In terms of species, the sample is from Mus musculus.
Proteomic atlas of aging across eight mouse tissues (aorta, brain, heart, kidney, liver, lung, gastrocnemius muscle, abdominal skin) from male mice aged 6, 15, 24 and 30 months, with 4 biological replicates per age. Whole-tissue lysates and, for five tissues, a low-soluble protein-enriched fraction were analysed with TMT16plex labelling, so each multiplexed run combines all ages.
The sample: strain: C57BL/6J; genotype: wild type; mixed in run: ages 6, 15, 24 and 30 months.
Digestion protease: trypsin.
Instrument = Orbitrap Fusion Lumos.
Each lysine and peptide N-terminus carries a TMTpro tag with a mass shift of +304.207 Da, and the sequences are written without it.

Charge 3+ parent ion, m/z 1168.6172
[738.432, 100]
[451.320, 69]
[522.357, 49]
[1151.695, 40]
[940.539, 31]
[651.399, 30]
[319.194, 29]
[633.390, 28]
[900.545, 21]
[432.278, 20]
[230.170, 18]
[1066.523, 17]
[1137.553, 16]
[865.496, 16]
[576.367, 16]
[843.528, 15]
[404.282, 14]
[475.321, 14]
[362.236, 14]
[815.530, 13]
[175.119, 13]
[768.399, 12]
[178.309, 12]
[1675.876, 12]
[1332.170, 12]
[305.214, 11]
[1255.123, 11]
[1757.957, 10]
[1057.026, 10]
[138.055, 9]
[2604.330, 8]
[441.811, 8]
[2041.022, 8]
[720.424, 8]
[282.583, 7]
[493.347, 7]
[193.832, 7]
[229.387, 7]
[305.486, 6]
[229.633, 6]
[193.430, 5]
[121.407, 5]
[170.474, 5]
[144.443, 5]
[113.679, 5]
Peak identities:
175.119  y1
768.399  y8
1066.523  y12
1137.553  y13
2041.022  y19
362.236  b1
475.321  b2
576.367  b3
633.390  b4
843.528  b6
900.545  b7
815.530  a6
305.214  intact tag
Proposed sequence: GLTGPIGPP(ox)GPAGAP(ox)GDKGEAGPSGPP(ox)GPTGAR - 30%
Neutral mass: 3502.830 Da